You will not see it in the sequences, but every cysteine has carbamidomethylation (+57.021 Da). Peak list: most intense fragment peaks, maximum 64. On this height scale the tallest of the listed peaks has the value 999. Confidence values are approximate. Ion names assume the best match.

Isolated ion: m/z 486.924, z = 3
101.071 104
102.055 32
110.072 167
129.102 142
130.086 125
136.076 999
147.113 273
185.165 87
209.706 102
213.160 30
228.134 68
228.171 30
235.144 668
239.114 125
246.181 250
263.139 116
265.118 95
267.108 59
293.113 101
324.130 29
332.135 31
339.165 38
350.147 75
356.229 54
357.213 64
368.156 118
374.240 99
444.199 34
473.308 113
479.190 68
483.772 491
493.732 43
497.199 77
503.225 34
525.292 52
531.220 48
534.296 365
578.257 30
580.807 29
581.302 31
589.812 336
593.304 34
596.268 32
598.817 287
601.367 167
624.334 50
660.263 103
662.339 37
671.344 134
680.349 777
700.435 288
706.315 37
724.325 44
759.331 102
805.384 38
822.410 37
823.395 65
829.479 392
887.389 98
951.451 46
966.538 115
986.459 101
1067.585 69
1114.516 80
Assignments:
136.08: Y immonium
680.35: y11++
235.14: a2
483.77: y8++
829.48: y7
534.30: y9++
589.81: y10-H2O++
700.44: y6
598.82: y10++
147.11: y1
246.18: y2
110.07: H immonium
601.37: y5
129.10: y1-H2O
671.34: y11-H2O++
239.11: int TH
130.09: y1-NH3
368.16: int ETH
263.14: b2
966.54: y8
473.31: y4
101.07: Q immonium
759.33: b6
293.11: int YE
986.46: b8
374.24: y3
265.12: int YE-CO
497.20: int ETHE
350.15: int ETH-H2O
1067.59: y9
228.13: int VQ
357.21: y3-NH3
267.11: int HE
356.23: y3-H2O
525.29: y9-H2O++
531.22: int YETH
493.73: b8++
102.06: E immonium
228.17: y2-H2O
Leading candidate: VYETHEVQVQVK
Confidence: high
Competing matches: -
Monoisotopic mass: 1457.7514 Da; Intensity explained: 86%; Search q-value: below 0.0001; Taxon: Cupriavidus necator; Observed mass: 1457.750 Da; Order not fixed by the main ion series: none

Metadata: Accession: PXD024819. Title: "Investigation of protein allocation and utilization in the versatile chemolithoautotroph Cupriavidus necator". Sample: Cupriavidus necator H16. Sample conditions: strain: H16 (DSM 428); genome: GCA_000009285.2; material: whole cells; setting: chemostat steady state; medium: minimal medium, ammonium limitation (fructose carbon source); dilution rate: 0.25 per hour. Proteins were proteolysed with trypsin. The fragmentation method was HCD, and the measurements were made on Q Exactive HF.